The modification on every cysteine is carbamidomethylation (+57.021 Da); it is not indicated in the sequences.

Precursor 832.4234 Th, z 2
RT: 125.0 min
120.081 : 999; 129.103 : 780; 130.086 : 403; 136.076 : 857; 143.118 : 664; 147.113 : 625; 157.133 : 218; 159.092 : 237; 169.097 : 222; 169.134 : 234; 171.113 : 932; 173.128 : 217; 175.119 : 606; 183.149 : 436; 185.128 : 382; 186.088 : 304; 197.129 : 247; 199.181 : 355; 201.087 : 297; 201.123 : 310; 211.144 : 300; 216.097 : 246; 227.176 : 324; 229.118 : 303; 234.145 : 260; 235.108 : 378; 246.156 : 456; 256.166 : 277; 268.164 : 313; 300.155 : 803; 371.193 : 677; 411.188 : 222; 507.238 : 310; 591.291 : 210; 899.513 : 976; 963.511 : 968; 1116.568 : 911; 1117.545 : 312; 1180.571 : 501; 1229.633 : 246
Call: AVEALGCPVFLGGM[Oxidation]AR (99%)
Modifications: oxidation on M14
Intensity explained: 48%
Source protein: 2-hydroxyacyl-CoA lyase 2 (T26C12.1, O61856)
Location: 311-326
Taxon: Caenorhabditis elegans
Precursor neutral mass: 1662.832 Da
Order not fixed by the main ion series: A1-V2, G6-C7, P8-L11, G12-M14
Peak assignments: 175.119: y(1) +R; 246.156: y(2) +A; 507.238: y(5) +GGM[Oxidation]; 963.511: y(9); 1180.571: y(11) +GC; 171.113: b(2) +AV; 300.155: b(3) +E; 371.193: b(4) +A; 899.513: y(9)-CH4SO; 1116.568: y(11)-CH4SO; 143.118: a(2); 120.081: F immonium

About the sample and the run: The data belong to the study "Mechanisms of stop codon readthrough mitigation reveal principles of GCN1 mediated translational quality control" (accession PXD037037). Species listed for the study: Caenorhabditis elegans and Homo sapiens. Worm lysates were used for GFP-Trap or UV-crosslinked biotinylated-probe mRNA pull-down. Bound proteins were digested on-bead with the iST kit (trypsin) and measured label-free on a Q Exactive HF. For digestion, trypsin was used. Instrument: Q Exactive HF; fragmentation: HCD.